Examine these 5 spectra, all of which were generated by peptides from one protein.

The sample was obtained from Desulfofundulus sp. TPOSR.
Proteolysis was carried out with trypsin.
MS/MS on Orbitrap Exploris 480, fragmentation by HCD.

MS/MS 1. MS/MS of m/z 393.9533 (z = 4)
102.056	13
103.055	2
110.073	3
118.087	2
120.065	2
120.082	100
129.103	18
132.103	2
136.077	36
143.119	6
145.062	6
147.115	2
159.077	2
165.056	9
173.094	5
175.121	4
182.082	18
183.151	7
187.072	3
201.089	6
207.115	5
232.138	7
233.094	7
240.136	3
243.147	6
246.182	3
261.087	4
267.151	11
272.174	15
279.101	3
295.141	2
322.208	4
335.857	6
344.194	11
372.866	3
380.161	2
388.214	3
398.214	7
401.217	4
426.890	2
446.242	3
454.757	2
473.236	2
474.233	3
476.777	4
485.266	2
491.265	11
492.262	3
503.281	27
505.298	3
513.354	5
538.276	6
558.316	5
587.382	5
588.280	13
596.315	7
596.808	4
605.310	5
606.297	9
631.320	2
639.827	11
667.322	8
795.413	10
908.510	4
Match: FFSGEPIKEHEPR
Confidence in the match: very strong
Runners-up: none close
Peak annotations:
102.056: imm(E)
110.073: imm(H)
120.082: imm(F)
145.062: int SG
159.077: int GE-28
175.121: y1
187.072: int GE
267.151: a2
272.174: y2
295.141: b2
335.857: y8^3
398.214: y6^2
401.217: y3
426.890: y11^3
446.242: y7-17^2
454.757: y7^2
503.281: y8^2
538.276: y4
596.315: y10^2
631.320: y11-17^2
639.827: y11^2
667.322: y5
795.413: y6
908.510: y7

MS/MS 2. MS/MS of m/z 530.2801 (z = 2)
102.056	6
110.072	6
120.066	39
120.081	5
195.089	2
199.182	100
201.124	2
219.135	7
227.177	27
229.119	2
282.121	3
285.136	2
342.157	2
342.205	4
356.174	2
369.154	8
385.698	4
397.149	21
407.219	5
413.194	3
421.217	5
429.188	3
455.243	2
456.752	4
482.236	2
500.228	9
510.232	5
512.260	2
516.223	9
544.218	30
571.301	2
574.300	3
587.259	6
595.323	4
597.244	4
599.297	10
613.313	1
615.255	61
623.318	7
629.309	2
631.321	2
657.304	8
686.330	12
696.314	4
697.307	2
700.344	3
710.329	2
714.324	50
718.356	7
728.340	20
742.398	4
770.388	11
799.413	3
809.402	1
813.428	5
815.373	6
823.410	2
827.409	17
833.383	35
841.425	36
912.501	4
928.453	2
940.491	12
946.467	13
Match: LLDSGHFAVT
Confidence in the match: very strong
Runners-up: none close
Peak annotations:
102.056: y1-18
110.072: imm(H)
120.066: y1
120.081: imm(F)
195.089: int GH
199.182: a2
201.124: y2-18
219.135: y2
227.177: b2
229.119: int LD
282.121: int SGH
285.136: int HF
342.157: int GHF
342.205: b3
356.174: int HFA
385.698: b7^2
397.149: int DSGH
413.194: int GHFA
421.217: b8^2
429.188: int SGHF
455.243: int HFAV
574.300: y5
595.323: a6
613.313: y6-18
623.318: b6
631.321: y6
700.344: y7-18
718.356: y7
770.388: b7
813.428: a8
815.373: y8-18
823.410: b8-18
833.383: y8
841.425: b8
912.501: a9
928.453: y9-18
940.491: b9
946.467: y9

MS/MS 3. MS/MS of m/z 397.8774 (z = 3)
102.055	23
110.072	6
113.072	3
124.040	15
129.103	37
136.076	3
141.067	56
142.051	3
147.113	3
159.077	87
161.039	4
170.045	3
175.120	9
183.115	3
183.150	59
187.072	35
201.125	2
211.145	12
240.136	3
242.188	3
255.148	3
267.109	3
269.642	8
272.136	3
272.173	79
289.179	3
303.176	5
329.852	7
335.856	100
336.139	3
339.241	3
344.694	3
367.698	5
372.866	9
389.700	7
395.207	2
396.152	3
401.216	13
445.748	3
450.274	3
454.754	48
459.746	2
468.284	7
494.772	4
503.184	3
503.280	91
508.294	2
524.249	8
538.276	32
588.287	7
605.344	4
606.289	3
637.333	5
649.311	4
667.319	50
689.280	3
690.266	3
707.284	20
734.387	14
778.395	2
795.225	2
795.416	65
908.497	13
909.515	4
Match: GEPIKEHEPR
Confidence in the match: very strong
Runners-up: none close
Peak annotations:
102.055: imm(E)
110.072: imm(H)
159.077: a2
175.120: y1
183.150: int PI-28
187.072: b2
211.145: int PI
242.188: int IK
255.148: y2-17
267.109: int EH
269.642: y4^2
272.173: y2
335.856: y8^3
339.241: int PIK
389.700: y6-17^2
395.207: int KEH
396.152: int EHE
401.216: y3
445.748: y7-18^2
454.754: y7^2
468.284: int EPIK
494.772: y8-17^2
503.280: y8^2
508.294: int IKEH
524.249: int KEHE
538.276: y4
605.344: int PIKEH
649.311: y5-18
667.319: y5
734.387: int PIKEHE
778.395: y6-17
795.416: y6
908.497: y7

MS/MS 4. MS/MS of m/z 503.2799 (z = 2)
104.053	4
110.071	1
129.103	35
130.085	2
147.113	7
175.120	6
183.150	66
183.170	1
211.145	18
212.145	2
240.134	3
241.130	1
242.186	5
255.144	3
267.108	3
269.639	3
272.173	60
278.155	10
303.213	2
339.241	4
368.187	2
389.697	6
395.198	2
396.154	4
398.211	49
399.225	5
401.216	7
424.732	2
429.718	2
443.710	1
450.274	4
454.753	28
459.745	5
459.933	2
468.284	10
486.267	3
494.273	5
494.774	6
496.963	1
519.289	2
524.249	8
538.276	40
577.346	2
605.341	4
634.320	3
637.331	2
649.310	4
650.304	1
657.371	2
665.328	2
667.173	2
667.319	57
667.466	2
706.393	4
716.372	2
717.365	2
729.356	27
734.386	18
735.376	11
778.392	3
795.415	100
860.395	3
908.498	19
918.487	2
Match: PIKEHEPR
Confidence in the match: very strong
Runners-up: none close
Peak annotations:
110.071: imm(H)
175.120: y1
183.150: a2
211.145: b2
242.186: int IK
255.144: y2-17
267.108: int EH
269.639: y4^2
272.173: y2
339.241: b3
389.697: y6-17^2
396.154: int EHE
398.211: y6^2
401.216: y3
450.274: b4-18
454.753: y7^2
468.284: b4
494.273: p-18^2
494.774: p-18^2+i
524.249: int KEHE
538.276: y4
577.346: a5
605.341: b5
649.310: y5-18
667.319: y5
706.393: a6
716.372: b6-18
717.365: b6-17
734.386: b6
778.392: y6-17
795.415: y6
908.498: y7

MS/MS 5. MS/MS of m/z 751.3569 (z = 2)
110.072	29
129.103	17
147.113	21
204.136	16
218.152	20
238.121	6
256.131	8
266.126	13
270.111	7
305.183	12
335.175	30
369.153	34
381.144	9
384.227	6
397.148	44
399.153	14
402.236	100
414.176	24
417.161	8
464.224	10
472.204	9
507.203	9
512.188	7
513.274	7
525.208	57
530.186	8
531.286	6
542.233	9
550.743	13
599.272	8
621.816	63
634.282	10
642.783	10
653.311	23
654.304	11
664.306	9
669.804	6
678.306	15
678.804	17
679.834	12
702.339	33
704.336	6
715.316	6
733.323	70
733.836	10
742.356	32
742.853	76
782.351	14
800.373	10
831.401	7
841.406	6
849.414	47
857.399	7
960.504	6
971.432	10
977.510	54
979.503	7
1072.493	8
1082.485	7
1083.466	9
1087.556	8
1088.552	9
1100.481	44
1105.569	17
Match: SGDHQKFGNEPSAK
Confidence in the match: very strong
Runners-up: none close
Peak annotations:
110.072: imm(H)
129.103: y1-18
147.113: y1
218.152: y2
238.121: int PSA-18
256.131: int PSA
266.126: int HQ
305.183: y3
369.153: a4
384.227: y4-18
397.148: b4
402.236: y4
507.203: b5-18
513.274: y5-18
525.208: b5
531.286: y5
542.233: b10-17^2
550.743: b10^2
599.272: b11^2
621.816: y11^2
634.282: b12-17^2
642.783: b12^2
653.311: b6
678.306: b13^2
678.804: b13^2+i
702.339: y7
742.356: p-18^2
742.853: p-17^2
800.373: b7
831.401: y8-18
849.414: y8
857.399: b8
971.432: b9
977.510: y9
1072.493: a10
1083.466: b10-17
1087.556: y10-18
1088.552: y10-17
1100.481: b10
1105.569: y10

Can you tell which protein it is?
Methylenetetrahydrofolate reductase (SAMN02745219_00964, A0A1M6DLP4, Desulfofundulus thermosubterraneus).

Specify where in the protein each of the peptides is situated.
LLDSGHFAVT (10-19), SGDHQKFGNEPSAK (108-121), FFSGEPIKEHEPR (144-156), GEPIKEHEPR (147-156), PIKEHEPR (149-156).

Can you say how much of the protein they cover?
Covered: 37 of 307 residues = 12%.